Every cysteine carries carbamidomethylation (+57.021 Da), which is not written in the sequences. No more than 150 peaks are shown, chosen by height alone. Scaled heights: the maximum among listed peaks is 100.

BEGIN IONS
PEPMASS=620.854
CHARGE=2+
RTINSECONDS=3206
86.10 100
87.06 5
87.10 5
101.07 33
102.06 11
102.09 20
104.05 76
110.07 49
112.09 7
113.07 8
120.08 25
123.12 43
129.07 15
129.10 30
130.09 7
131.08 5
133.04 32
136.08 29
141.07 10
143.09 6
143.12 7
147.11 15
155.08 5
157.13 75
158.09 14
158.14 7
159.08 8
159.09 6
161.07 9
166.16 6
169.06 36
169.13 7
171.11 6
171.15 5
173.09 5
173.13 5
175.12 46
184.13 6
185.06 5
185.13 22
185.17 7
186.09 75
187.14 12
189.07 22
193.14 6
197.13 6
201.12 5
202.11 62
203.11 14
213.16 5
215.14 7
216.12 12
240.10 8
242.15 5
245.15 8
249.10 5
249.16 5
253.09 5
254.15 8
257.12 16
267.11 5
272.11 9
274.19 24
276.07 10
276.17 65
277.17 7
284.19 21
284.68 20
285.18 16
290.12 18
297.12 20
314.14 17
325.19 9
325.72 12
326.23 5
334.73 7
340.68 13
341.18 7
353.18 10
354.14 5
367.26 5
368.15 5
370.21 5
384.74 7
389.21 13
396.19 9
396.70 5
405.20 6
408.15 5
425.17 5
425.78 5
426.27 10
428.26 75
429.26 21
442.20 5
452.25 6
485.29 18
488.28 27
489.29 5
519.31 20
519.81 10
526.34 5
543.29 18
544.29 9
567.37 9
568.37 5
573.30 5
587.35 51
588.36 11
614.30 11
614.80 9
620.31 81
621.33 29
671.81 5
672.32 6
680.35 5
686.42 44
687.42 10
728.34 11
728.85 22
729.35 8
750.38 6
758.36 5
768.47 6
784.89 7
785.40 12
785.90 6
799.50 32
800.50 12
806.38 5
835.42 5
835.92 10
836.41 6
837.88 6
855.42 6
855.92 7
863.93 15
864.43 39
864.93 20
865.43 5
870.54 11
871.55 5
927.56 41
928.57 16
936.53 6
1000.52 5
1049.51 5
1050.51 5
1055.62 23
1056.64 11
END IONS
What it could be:
1. GQQGALVVVDRV (prob. 0.99)
Modifications: none | Molecular formula: C53H93N17O17 | Calculated mass: 1239.6935 Da | Cleavages seen: 9 of 11 | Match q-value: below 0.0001 | Protein: Plastid lipid-associated protein/fibrillin conserved domain-containing protein (Esi_0033_0059, D7FXJ9) | Location: 292-303 | Species: Ectocarpus siliculosus | Neutral mass: 1239.693 Da | Residues the ladder does not order: G1-Q2, R11-V12
Peak identities:
  86.10 immonium L/I
  186.09 b2
  587.35 y5
  686.42 y6
  927.56 y9
  169.06 b2-NH3
  101.07 immonium Q
  799.50 y7
  488.28 y4
  274.19 y2
  1055.62 y10
  519.31 y10-H2O++
  297.12 b3-NH3
  314.14 b3
  928.57 y9 isotope
  257.12 QGA internal
  158.09 a2
  389.21 y3
  800.50 y7 isotope
  588.36 y5 isotope
  870.54 y8
  687.42 y6 isotope
  519.81 y10-H2O++ isotope
  112.09 immonium R-NH3
  489.29 y4 isotope
  425.17 b5-NH3
  87.10 immonium L/I isotope
  242.15 GAL internal
  354.14 b4-NH3
  871.55 y8 isotope
  442.20 b5
  370.21 QGAL internal
Likely interfering peptide: MGTLLDRFDEHDGPVR (3+), giving y1 175.12, b2 189.07, b3 290.12, y4 428.26, y5 543.29, y6 680.35, b9 1049.51

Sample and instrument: The sample was obtained from Ectocarpus siliculosus. Sample details: strain: Ec32; material: histones from isolated nuclei; extract: acid-extracted histones, SDS-PAGE gel band, protease digest. Enzymatic digestion was performed using trypsin. The instrument was Q Exactive HF-X, and the fragmentation method was HCD.